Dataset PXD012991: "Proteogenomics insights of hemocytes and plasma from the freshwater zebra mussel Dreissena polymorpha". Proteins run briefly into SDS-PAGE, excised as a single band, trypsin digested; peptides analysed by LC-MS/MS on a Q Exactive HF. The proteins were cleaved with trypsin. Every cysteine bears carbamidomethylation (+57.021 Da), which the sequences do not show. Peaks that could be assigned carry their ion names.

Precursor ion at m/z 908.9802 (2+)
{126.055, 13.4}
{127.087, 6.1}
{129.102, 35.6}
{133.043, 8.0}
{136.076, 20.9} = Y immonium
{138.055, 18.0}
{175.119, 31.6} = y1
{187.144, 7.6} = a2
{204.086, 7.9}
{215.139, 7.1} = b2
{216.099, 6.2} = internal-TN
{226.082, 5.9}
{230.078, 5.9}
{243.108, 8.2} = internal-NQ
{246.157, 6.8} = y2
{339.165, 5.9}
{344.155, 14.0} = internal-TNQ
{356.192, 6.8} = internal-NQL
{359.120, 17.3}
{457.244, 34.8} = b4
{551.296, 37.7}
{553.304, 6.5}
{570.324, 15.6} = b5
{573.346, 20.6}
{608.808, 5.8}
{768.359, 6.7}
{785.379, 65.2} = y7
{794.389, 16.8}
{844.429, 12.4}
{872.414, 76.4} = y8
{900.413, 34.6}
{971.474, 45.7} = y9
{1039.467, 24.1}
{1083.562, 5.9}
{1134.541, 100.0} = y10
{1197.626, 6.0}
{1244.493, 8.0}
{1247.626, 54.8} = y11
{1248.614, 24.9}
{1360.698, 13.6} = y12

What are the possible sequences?
- ITNQLIYVSPPSEEAR [0.99]

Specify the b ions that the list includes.
b2, b4 and b5.

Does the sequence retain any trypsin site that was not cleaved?
No.

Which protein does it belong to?
Dynein heavy chain, cytoplasmic (DPMN_093307, A0A9D4R1R3), residues 965 to 980.